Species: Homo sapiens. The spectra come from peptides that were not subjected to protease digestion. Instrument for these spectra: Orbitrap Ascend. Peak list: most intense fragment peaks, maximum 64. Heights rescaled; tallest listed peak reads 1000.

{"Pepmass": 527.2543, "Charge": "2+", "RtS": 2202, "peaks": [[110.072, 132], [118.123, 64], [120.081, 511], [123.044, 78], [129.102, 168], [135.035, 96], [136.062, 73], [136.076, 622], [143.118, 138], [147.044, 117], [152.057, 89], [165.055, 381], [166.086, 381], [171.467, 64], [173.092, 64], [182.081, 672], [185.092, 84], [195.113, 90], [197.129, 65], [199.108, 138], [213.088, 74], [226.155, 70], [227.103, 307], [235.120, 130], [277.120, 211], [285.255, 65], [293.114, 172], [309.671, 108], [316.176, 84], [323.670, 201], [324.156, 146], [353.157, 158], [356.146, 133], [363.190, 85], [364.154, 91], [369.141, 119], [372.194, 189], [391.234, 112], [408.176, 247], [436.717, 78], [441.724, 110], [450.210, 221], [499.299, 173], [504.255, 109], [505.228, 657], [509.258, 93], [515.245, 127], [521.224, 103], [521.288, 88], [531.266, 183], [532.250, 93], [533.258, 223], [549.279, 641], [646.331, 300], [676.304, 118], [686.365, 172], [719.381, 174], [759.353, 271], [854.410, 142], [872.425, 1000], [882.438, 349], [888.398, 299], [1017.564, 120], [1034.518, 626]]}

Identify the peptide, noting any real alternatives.
VPHTNPPEY
P(correct): 0.99

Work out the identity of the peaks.
110.072 = immonium H, 136.076 = immonium Y, 182.081 = y1, 195.113 = internal PP, 197.129 = b2, 199.108 = internal PE-CO, 227.103 = internal PE, 235.120 = internal PH, 293.114 = y2-H2O, 316.176 = b3-H2O, 323.670 = b6++, 324.156 = internal PPE, 353.157 = internal HTN, 363.190 = b7-H2O++, 372.194 = b7++, 408.176 = y3, 436.717 = b8++, 450.210 = internal PHTN, 505.228 = y4, 531.266 = b5-H2O, 532.250 = b5-NH3, 549.279 = b5, 646.331 = b6, 854.410 = b8-H2O, 872.425 = b8

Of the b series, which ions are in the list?
b2, b5, b6, b7 and b8.

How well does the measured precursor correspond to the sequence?
Since the calculated m/z is 527.2536, the error works out to +1.3 ppm.

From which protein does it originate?
Melanoma-associated antigen F1 (MAGEF1, Q9HAY2), residues 229 to 237.

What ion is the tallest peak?
That peak, m/z 872.425, is b8: the first 8 residues (VPHTNPPE), charge 1+.